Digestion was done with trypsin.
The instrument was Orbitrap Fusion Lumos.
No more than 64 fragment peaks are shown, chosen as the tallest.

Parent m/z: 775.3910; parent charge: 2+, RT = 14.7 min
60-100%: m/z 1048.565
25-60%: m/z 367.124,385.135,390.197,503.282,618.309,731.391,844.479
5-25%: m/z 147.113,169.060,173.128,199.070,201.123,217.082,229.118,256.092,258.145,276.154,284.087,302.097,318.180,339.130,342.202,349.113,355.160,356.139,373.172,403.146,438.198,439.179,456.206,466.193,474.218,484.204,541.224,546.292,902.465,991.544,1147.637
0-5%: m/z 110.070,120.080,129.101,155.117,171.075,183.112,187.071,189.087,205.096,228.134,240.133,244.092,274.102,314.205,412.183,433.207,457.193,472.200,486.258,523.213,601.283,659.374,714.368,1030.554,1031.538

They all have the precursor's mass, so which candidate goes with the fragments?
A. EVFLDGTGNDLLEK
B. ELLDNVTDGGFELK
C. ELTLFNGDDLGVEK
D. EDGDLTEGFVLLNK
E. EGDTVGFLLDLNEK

E (EGDTVGFLLDLNEK). b and y ions matched to peaks: 4 for A, 1 for B, 2 for C, 2 for D and 13 for E.

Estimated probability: 0.99
Fragment assignments: 120.080 -> Imm-F; 129.101 -> y1-H2O; 147.113 -> y1; 169.060 -> b2-H2O; 173.128 -> internal TV-CO; 183.112 -> internal TV-H2O; 187.071 -> b2; 189.087 -> internal DT-CO; 199.070 -> internal DT-H2O; 201.123 -> internal TV; 205.096 -> internal GF; 217.082 -> internal DT; 228.134 -> internal LN; 229.118 -> internal LD; 244.092 -> internal NE; 258.145 -> y2-H2O; 274.102 -> a3; 276.154 -> y2; 284.087 -> b3-H2O; 302.097 -> b3; 318.180 -> internal GFL; 342.202 -> internal LLD; 373.172 -> y3-NH3; 385.135 -> b4-H2O; 390.197 -> y3; 403.146 -> b4; 472.200 -> internal DLNE; 484.204 -> b5-H2O; 486.258 -> y4-NH3; 503.282 -> y4; 541.224 -> b6-H2O; 601.283 -> y5-NH3; 618.309 -> y5; 714.368 -> y6-NH3; 731.391 -> y6; 844.479 -> y7; 991.544 -> y8; 1030.554 -> y9-H2O; 1031.538 -> y9-NH3; 1048.565 -> y9; 1147.637 -> y10